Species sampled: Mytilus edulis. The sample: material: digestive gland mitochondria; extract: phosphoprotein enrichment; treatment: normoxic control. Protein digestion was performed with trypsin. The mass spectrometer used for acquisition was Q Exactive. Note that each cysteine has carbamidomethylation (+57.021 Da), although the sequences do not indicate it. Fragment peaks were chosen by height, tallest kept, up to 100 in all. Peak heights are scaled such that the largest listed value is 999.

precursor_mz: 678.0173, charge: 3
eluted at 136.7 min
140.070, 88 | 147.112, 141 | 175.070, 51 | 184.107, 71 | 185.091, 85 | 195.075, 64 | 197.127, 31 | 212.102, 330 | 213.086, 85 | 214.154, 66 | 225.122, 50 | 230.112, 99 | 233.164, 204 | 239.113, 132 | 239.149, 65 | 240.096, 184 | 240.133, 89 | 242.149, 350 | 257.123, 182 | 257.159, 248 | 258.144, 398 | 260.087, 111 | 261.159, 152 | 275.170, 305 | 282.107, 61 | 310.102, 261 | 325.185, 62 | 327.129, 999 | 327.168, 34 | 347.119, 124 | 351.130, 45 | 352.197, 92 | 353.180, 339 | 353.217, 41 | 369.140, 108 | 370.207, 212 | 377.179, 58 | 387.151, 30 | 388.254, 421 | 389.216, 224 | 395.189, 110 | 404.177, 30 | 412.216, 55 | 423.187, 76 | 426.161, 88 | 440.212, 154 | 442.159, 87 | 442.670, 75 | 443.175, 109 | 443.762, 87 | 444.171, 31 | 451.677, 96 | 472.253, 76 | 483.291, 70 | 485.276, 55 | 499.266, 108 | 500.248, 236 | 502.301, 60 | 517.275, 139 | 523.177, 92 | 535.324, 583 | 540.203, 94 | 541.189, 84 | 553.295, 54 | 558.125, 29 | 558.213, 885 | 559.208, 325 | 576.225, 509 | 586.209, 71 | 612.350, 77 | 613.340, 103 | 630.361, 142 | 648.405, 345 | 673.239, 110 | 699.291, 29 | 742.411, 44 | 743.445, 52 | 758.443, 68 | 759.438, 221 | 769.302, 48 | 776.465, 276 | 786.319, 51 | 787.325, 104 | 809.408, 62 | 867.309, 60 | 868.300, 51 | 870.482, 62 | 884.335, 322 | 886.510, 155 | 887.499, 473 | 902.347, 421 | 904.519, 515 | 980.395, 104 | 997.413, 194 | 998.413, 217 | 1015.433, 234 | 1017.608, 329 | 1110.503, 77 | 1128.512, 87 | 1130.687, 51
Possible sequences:
1) QTSSGDPNDLIQQLFIQK (prob. 0.99)
Intensity explained: 69%
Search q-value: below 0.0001
Measured neutral mass: 2031.030 Da
Residues whose order the peaks leave open: Q1-T2, G5-D6, P7-N8
Peak identities: 147.112 is y1; 175.070 is internal SS; 212.102 is b2-H2O; 213.086 is b2-NH3; 214.154 is internal IQ-CO; 230.112 is b2; 233.164 is internal LF-CO; 242.149 is internal IQ; 257.123 is internal QQ; 257.159 is y2-H2O; 258.144 is y2-NH3; 260.087 is internal SGD; 261.159 is internal LF; 275.170 is y2; 327.129 is internal DPN; 347.119 is internal SSGD; 370.207 is internal IQQ; 387.151 is b4-NH3; 388.254 is y3; 389.216 is internal QLF; 404.177 is b4; 440.212 is internal PNDL; 444.171 is b5-NH3; 483.291 is internal LIQQ; 502.301 is internal QLFI; 517.275 is internal QQLF; 535.324 is y4; 553.295 is internal PNDLI; 558.213 is b6-H2O; 576.225 is b6; 648.405 is y5; 759.438 is y6-NH3; 769.302 is b8-H2O; 776.465 is y6; 787.325 is b8; 884.335 is b9-H2O; 887.499 is y7-NH3; 902.347 is b9; 904.519 is y7; 997.413 is b10-H2O; 998.413 is b10-NH3; 1015.433 is b10; 1017.608 is y8; 1110.503 is b11-H2O; 1128.512 is b11; 1130.687 is y9